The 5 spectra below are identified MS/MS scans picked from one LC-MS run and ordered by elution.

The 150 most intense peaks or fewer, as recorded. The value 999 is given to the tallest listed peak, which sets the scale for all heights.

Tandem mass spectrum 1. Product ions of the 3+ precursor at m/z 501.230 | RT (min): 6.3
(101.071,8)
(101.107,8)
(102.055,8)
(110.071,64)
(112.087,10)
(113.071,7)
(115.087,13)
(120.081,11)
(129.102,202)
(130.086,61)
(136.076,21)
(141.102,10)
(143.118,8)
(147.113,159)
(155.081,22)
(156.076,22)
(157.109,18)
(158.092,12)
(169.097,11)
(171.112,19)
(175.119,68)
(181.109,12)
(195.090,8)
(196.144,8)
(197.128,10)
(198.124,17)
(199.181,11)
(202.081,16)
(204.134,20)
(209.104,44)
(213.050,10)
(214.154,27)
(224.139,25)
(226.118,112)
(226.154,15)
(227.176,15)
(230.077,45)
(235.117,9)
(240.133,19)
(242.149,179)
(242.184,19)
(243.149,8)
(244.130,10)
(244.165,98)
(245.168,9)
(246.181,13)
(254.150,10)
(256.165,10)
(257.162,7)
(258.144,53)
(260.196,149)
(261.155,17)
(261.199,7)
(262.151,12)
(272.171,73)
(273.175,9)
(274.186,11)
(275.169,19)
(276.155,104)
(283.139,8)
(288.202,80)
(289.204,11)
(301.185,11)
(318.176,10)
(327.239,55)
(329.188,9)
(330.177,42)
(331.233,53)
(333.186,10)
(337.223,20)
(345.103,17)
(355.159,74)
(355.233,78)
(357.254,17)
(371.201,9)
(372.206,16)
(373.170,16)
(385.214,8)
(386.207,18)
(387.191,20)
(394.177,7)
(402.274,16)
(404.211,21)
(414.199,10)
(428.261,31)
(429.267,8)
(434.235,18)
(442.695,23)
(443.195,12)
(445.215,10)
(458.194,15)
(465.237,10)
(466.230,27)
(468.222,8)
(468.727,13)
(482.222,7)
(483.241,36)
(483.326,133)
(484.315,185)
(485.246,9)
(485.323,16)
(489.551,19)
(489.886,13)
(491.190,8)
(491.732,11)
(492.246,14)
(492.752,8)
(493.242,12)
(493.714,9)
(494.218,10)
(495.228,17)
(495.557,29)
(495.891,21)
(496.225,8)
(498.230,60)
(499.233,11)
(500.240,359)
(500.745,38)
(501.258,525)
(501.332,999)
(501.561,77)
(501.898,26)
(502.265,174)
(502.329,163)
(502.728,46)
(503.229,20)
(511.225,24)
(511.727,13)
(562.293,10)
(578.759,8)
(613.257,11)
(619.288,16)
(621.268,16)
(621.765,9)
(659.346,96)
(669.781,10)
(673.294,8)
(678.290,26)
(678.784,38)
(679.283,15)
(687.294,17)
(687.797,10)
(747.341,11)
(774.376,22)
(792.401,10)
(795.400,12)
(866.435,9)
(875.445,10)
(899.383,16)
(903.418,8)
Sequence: RPEDDRDHYGNK
ID confidence: 99%
Bond coverage: 8 of 11; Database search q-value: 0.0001; Order taken from the database: P2-D4, R6-D7
Annotation: 101.11 [immonium K]; 102.06 [immonium E]; 110.07 [immonium H]; 112.09 [immonium R-NH3]; 129.10 [y1-H2O]; 130.09 [y1-NH3]; 136.08 [immonium Y]; 147.11 [y1]; 244.13 [y2-NH3]; 261.16 [y2]; 318.18 [y3]; 442.70 [b7^2]; 443.20 [b7^2+i]; 445.22 [y7^2]; 494.22 [y8-NH3^2]; 495.23 [p-H2O^3]; 495.56 [p-NH3^3]; 495.89 [p-NH3^3+i]; 496.23 [p-NH3^3+2i]; 498.23 [b4]; 499.23 [b4+i]; 511.23 [b8^2]; 511.73 [b8^2+i]; 613.26 [b5]; 621.27 [b10^2]; 621.77 [b10^2+i]; 669.78 [b11-NH3^2]; 673.29 [y11^2]; 678.29 [b11^2]

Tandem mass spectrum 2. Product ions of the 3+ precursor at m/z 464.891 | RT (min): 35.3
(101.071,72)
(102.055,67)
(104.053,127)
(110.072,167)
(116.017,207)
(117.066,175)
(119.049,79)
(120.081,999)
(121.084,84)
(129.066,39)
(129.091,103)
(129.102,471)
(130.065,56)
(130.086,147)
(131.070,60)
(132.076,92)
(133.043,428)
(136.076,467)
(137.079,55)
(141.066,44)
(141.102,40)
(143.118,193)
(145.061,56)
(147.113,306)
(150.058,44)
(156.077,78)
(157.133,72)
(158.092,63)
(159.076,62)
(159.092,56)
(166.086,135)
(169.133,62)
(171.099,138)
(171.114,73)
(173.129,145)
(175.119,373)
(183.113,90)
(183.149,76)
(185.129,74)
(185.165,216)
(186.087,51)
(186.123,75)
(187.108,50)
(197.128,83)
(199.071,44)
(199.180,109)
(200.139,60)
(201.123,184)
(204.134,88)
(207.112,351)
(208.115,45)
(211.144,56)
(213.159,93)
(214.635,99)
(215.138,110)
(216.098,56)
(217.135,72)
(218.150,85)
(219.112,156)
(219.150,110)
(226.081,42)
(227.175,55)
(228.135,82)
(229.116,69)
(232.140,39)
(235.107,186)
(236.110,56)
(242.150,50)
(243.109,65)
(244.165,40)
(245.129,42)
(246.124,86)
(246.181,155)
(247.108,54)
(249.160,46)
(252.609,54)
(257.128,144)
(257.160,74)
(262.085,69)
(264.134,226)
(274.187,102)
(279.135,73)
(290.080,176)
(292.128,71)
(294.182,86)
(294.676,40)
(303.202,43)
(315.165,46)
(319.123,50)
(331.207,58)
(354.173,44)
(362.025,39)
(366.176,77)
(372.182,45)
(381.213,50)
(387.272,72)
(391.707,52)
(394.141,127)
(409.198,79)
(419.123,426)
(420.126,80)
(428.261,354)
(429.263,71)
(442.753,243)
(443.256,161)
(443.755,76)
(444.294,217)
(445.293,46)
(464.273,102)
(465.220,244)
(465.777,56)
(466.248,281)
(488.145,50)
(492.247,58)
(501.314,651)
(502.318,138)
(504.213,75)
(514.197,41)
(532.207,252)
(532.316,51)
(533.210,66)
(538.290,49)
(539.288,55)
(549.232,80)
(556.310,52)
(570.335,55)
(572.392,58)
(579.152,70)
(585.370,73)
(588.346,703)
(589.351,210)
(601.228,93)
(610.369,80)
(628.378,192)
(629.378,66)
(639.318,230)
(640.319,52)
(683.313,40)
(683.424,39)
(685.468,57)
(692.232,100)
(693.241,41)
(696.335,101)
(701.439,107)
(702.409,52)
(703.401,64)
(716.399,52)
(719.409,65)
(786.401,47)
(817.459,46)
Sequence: C(+57.02)EEIC(+57.02)LSGGLVR
ID confidence: 99%
Bond coverage: 10 of 11; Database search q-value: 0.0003; Order taken from the database: C1-E2
Annotation: 102.06 [immonium E]; 133.04 [a1]; 158.09 [y1-NH3]; 175.12 [y1]; 228.14 [internal GGL]; 257.16 [y2-NH3]; 262.09 [a2]; 274.19 [y2]; 290.08 [b2]; 294.68 [y6^2]; 315.17 [internal LSGG]; 387.27 [y3]; 419.12 [b3]; 420.13 [b3+i]; 444.29 [y4]; 445.29 [y4+i]; 501.31 [y5]; 502.32 [y5+i]; 504.21 [a4]; 514.20 [b4-H2O]; 532.21 [b4]; 533.21 [b4+i]; 570.34 [y6-H2O]; 588.35 [y6]; 589.35 [y6+i]; 683.42 [y7-H2O]; 692.23 [b5]; 693.24 [b5+i]

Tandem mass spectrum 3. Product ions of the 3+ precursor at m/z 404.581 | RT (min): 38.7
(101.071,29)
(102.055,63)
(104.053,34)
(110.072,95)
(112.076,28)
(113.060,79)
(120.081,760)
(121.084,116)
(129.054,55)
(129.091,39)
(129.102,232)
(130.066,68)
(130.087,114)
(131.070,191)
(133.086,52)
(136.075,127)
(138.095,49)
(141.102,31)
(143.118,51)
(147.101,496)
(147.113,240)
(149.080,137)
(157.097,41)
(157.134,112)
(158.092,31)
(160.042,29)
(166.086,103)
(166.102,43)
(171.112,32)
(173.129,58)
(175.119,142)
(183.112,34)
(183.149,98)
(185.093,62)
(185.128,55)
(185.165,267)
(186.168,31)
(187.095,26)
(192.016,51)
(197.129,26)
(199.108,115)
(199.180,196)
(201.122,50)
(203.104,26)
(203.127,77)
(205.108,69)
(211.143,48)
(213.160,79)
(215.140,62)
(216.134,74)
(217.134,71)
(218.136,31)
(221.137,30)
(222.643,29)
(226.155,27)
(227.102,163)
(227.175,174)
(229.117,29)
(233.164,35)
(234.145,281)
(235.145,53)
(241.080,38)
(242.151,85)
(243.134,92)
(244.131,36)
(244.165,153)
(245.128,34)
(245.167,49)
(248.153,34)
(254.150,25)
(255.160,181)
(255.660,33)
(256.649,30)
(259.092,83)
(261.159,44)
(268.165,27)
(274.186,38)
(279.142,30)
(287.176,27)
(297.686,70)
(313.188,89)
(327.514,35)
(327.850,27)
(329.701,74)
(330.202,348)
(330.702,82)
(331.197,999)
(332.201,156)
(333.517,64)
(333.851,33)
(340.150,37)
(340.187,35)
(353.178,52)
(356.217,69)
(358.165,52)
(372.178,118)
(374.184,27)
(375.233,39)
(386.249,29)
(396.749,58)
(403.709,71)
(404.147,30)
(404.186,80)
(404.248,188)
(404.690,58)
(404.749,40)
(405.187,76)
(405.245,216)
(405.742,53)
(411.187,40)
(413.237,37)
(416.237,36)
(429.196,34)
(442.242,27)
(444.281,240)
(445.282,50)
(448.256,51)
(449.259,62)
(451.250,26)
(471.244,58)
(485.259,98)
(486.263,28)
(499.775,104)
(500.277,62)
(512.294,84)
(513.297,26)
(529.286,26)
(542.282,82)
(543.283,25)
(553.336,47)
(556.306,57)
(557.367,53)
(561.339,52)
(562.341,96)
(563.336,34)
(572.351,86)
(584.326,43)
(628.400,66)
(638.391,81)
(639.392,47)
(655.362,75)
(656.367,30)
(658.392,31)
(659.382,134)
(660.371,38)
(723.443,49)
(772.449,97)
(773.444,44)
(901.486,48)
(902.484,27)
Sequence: ILEEVAIIPSK
ID confidence: 99%
Bond coverage: 9 of 10; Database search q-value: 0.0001; Order taken from the database: none
Annotation: 102.06 [immonium E]; 129.10 [y1-H2O]; 130.09 [y1-NH3]; 147.11 [y1]; 157.10 [y3-H2O^2]; 166.10 [y3^2]; 199.18 [a2]; 216.13 [y2-H2O]; 222.64 [y4^2]; 227.18 [b2]; 234.15 [y2]; 313.19 [y3-H2O]; 331.20 [y3]; 332.20 [y3+i]; 356.22 [b3]; 372.18 [internal LEE]; 413.24 [internal EVAI]; 429.20 [internal EEVA]; 444.28 [y4]; 445.28 [y4+i]; 471.24 [internal LEEV]; 485.26 [b4]; 486.26 [b4+i]; 557.37 [y5]; 584.33 [b5]; 628.40 [y6]; 655.36 [b6]; 656.37 [b6+i]

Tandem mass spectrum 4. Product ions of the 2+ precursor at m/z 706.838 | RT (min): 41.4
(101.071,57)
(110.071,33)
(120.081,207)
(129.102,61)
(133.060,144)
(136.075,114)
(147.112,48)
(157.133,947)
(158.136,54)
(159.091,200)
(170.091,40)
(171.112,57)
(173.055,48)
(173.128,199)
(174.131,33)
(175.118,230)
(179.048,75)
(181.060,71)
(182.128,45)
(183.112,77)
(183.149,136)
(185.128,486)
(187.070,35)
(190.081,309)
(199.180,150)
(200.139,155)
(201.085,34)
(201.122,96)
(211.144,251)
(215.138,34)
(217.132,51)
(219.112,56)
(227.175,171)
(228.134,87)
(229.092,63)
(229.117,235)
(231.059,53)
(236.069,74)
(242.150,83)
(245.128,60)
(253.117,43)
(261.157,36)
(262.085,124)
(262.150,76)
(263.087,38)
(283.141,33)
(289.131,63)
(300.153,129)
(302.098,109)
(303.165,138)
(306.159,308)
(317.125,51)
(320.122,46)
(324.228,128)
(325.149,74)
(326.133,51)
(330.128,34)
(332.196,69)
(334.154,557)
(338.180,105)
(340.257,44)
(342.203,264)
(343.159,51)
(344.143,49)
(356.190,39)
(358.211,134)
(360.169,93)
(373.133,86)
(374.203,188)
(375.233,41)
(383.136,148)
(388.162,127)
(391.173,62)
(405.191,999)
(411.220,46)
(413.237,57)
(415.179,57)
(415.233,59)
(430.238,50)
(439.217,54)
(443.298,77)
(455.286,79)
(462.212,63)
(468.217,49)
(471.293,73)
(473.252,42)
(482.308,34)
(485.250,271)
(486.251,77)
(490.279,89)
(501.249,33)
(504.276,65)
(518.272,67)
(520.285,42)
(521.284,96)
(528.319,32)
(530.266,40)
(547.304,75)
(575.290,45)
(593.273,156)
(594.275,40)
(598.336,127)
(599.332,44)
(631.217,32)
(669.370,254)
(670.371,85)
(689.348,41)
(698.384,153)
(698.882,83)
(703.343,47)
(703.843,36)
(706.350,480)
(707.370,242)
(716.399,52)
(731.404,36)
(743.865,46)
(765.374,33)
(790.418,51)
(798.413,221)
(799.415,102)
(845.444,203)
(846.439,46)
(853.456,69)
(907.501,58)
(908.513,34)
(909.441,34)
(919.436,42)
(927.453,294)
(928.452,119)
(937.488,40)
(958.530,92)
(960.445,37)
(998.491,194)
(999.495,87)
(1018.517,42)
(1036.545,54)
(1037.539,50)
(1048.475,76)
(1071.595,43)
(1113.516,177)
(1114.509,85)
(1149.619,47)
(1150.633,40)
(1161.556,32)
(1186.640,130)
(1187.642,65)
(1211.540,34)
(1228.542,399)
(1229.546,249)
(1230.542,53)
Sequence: ALDDAEEAIFYR
ID confidence: 99%
Bond coverage: 10 of 11; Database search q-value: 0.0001; Order taken from the database: A1-L2
Annotation: 120.08 [immonium F]; 136.08 [immonium Y]; 157.13 [a2]; 158.14 [a2+i]; 175.12 [y1]; 185.13 [b2]; 300.15 [b3]; 302.10 [internal DDA]; 330.13 [internal AEE]; 332.20 [internal AIF]; 338.18 [y2]; 344.14 [internal LDD]; 415.18 [b4]; 485.25 [y3]; 486.25 [y3+i]; 598.34 [y4]; 669.37 [y5]; 670.37 [y5+i]; 798.41 [y6]; 799.42 [y6+i]; 909.44 [y7-H2O]; 927.45 [y7]; 928.45 [y7+i]; 998.49 [y8]; 999.50 [y8+i]; 1113.52 [y9]; 1228.54 [y10]; 1229.55 [y10+i]; 1230.54 [y10+2i]
Probably co-isolated: QVDLLNQVEISR (2+, m/z 707.39): 228.13 [b2]; 262.15 [y2]; 343.16 [b3]; 375.23 [y3]; 504.28 [y4]; 731.40 [y6]; 845.44 [y7]; 958.53 [y8]; 1186.64 [y10]

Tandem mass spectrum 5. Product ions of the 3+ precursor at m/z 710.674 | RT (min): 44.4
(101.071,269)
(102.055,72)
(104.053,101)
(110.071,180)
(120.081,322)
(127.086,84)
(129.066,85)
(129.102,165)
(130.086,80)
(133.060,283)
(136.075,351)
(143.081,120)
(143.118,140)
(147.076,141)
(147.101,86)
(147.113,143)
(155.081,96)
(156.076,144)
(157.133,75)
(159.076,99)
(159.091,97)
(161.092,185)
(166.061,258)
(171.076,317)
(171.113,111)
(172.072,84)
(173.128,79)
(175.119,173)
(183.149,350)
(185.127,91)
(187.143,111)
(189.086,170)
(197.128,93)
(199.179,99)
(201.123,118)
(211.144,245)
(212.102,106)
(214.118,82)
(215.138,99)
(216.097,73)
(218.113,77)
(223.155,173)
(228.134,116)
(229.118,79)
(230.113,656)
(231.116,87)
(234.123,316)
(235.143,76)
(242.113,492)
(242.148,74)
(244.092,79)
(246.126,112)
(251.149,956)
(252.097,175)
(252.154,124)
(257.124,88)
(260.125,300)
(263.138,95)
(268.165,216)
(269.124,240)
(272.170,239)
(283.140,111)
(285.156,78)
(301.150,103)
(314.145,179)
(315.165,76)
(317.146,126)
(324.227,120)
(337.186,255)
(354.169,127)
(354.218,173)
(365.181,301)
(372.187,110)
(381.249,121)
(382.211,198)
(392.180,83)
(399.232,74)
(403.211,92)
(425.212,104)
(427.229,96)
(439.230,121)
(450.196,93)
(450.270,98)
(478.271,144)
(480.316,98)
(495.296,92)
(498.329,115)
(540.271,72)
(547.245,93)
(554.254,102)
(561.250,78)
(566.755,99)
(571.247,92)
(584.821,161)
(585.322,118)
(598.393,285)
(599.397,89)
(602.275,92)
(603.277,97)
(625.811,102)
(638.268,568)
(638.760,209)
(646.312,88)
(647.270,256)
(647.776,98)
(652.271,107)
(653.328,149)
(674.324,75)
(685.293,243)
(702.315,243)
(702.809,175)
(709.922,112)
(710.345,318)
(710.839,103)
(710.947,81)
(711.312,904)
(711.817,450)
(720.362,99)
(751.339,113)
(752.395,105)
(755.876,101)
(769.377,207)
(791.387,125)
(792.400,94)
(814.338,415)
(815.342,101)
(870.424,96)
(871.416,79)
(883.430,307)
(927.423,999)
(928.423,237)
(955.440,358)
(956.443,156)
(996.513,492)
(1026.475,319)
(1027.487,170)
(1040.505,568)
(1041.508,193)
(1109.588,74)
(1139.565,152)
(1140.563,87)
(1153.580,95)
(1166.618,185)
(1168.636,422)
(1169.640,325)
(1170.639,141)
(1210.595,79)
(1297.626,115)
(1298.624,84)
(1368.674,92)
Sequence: TSAMSAAAAASALAGEGTAHMPR
ID confidence: 99%
Bond coverage: 17 of 22; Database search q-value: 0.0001; Order taken from the database: T1-S2, S5-A6, G15-E16, G17-A19
Annotation: 102.06 [immonium E]; 104.05 [immonium M]; 110.07 [immonium H]; 161.09 [a2]; 171.08 [b2-H2O]; 175.12 [y1]; 189.09 [b2]; 212.10 [internal SAA-H2O]; 214.12 [internal AAA]; 230.11 [internal SAA]; 231.12 [internal SAA+i]; 242.11 [b3-H2O]; 242.15 [internal LAG]; 244.09 [internal GEG]; 260.13 [b3]; 272.17 [y2]; 285.16 [internal AAAA]; 301.15 [internal SAAA]; 403.21 [y3]; 540.27 [y4]; 720.36 [y15^2]; 755.88 [y16^2]; 769.38 [y7]; 791.39 [y17^2]; 870.42 [y19^2]; 927.42 [y20-NH3^2]; 955.44 [y9]; 956.44 [y9+i]; 1026.48 [y10]; 1027.49 [y10+i]; 1139.57 [y11]; 1140.56 [y11+i]; 1210.60 [y12]; 1297.63 [y13]; 1298.62 [y13+i]; 1368.67 [y14]

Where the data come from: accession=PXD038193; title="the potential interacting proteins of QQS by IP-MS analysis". Origin (species): Arabidopsis thaliana. Experimental condition: material: anthers; time: flower stage 12-15; genotype: QQS overexpression (35S:QQS-GFP); extract: anti-GFP immunoprecipitation. The digestion used trypsin. Tandem mass spectra were obtained on LTQ by means of HCD fragmentation.